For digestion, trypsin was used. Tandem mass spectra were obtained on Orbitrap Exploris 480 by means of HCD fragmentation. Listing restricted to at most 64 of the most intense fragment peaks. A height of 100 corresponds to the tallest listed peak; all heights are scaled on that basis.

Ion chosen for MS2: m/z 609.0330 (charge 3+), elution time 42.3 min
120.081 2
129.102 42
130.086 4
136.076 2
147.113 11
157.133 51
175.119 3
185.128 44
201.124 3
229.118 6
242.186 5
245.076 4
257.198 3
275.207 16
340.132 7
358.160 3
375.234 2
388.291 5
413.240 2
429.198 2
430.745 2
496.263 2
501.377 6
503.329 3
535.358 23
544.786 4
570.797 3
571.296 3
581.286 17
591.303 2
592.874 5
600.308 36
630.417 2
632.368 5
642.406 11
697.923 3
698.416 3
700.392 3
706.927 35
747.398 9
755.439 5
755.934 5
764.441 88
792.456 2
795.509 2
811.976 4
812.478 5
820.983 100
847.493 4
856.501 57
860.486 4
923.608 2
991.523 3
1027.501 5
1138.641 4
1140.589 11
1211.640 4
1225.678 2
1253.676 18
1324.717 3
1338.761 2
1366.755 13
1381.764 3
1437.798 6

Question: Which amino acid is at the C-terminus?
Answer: K (lysine).

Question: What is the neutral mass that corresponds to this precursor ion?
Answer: By the relation M = (m/z − 1.00728) × 3, M is 1824.077 Da.

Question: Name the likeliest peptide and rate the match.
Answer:
- LAIDEVDARIVELLKK (0.99)

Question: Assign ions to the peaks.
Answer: [(129.102, "y1-H2O"), (130.086, "y1-NH3"), (147.113, "y1"), (157.133, "a2"), (185.128, "b2"), (201.124, "ID-CO internal"), (229.118, "ID internal"), (242.186, "LK internal"), (245.076, "DE internal"), (257.198, "y2-H2O"), (275.207, "y2"), (358.160, "IDE internal"), (388.291, "y3"), (413.240, "b4"), (429.198, "AIDE internal"), (501.377, "y4"), (535.358, "y9^2+"), (592.874, "y10^2+"), (630.417, "y5"), (642.406, "y11^2+"), (697.923, "y12-H2O^2+"), (698.416, "y12-NH3^2+"), (706.927, "y12^2+"), (755.439, "y13-H2O^2+"), (755.934, "y13-NH3^2+"), (764.441, "y13^2+"), (811.976, "y14-H2O^2+"), (812.478, "y14-NH3^2+"), (820.983, "y14^2+"), (847.493, "y15-H2O^2+"), (856.501, "y15^2+"), (1324.717, "b12"), (1437.798, "b13")]